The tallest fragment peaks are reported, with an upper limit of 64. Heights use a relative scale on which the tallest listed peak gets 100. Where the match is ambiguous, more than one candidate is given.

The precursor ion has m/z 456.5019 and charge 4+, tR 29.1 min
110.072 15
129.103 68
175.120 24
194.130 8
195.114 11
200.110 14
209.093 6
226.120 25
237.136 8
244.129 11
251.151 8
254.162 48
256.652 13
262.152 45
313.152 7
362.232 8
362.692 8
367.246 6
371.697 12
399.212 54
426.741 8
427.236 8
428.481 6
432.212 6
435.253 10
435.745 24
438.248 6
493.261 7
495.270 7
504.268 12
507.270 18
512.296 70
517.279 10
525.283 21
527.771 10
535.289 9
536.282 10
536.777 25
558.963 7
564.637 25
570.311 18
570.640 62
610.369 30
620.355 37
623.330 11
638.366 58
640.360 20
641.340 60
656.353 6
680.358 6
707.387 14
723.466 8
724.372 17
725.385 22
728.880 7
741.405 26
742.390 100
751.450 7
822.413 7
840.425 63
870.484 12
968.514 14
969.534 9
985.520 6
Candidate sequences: {"LPRPSSLSDKTQ(deam)LHSR": "near certain"}
Modifications: deamidation on Q12
Theoretical neutral mass: 1821.9697 Da
Mass error: +4.8 ppm
Backbone bonds with an ion: 13 of 15
Organism: Homo sapiens
Measured neutral mass: 1821.978 Da
Explained peaks: imm(H) at 110.072; y1 at 175.120; y3²⁺ at 200.110; int. DK at 244.129; int. LH at 251.151; int. PR at 254.162; y4²⁺ at 256.652; y2 at 262.152; y6-H2O²⁺ at 362.692; b3 at 367.246; y6²⁺ at 371.697; y3 at 399.212; y7-H2O²⁺ at 426.741; y7-NH3²⁺ at 427.236; int. SDKT at 432.212; y7²⁺ at 435.745; int. PRPS at 438.248; y8²⁺ at 493.261; y4-NH3 at 495.270; y4 at 512.296; int. PRPSS at 525.283; y9-H2O²⁺ at 527.771; y9²⁺ at 536.777; y15³⁺ at 570.640; a6 at 610.369; b6-H2O at 620.355; y5-H2O at 623.330; b6 at 638.366; y5 at 641.340; b12²⁺ at 656.353; y12²⁺ at 680.358; y6-H2O at 724.372; y13²⁺ at 728.880; y6 at 742.390; b7 at 751.450; y7 at 870.484; y8 at 985.520

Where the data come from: The sample derives from Homo sapiens. The digesting enzyme was trypsin. Peptides were fragmented with HCD.